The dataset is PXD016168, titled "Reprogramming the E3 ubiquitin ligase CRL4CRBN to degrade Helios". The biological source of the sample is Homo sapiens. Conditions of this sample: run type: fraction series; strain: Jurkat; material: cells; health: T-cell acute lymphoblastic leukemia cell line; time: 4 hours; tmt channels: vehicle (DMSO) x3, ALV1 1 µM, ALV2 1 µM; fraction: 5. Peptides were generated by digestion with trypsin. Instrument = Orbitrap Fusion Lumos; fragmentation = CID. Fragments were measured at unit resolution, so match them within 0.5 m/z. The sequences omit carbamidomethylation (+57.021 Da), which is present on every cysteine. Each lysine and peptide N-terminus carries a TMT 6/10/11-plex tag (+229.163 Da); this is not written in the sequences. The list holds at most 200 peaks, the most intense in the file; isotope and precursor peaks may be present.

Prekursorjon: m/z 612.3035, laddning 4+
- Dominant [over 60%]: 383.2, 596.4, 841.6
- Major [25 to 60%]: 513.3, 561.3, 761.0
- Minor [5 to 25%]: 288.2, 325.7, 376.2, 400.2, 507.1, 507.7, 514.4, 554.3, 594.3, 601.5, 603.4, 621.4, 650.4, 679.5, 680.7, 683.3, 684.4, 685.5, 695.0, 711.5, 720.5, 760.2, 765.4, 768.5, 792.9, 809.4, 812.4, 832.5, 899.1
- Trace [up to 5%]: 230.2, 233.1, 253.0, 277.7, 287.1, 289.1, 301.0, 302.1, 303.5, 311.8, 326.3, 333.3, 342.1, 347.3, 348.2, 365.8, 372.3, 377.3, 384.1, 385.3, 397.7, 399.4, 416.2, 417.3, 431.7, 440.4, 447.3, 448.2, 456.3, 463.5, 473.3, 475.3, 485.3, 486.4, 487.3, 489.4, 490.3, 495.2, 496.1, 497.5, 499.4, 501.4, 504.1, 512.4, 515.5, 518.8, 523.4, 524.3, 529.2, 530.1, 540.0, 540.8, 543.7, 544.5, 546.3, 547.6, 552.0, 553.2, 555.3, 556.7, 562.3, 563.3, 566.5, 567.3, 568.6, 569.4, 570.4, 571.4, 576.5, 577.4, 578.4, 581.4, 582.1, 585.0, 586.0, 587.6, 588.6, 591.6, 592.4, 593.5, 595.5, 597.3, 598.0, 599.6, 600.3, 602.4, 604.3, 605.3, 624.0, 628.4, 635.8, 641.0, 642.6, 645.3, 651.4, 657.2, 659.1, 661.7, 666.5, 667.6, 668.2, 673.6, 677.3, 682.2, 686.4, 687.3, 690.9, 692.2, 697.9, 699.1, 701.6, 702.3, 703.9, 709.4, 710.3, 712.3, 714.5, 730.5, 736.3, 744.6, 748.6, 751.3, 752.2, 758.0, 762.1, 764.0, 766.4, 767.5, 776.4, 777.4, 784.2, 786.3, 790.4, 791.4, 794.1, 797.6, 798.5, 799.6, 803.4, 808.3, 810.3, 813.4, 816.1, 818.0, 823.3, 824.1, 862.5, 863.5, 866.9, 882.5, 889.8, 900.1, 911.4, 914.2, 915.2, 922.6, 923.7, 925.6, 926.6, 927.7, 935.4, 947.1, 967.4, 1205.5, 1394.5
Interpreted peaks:
| m/z | ion |
|---|---|
| 288.2 | y2 |
| 417.3 | y3 |
| 554.3 | y4 |
| 683.3 | y5 |
| 812.4 | y6 |
| 911.4 | y7 |
| 603.4 | y9++ |
| 711.5 | y11++ |
| 792.9 | y12++ |
| 841.6 | y13++ |
| 561.3 | y13+++ |
| 899.1 | y14++ |
| 513.3 | b3 |
| 650.4 | b4 |
| 325.7 | b4++ |
| 765.4 | b5 |
| 383.2 | b5++ |
| 621.4 | b9++ |
| 695.0 | b10++ |
| 768.5 | b11++ |
| 818.0 | b12++ |
| 882.5 | b13++ |
| 720.5 | b16+++ |
| 485.3 | a3 |
| 514.4 | b3 isotope |
| 651.4 | b4 isotope |
| 766.4 | b5 isotope |
| 813.4 | y6 isotope |
Likeliest peptide: GIIHDPYSEFM(ox)VEEHELR, 0.99
Modifications: oxidation on M11 | Molecular formula: C106[13C]4H165N26[15N]O34S | Theoretical neutral mass: 2445.1838 Da | Precursor error: +0.5 ppm | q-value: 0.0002 | Measured neutral mass: 2445.185 Da | Order not shown by the fragments: G1-I3, S8-E9, L17-R18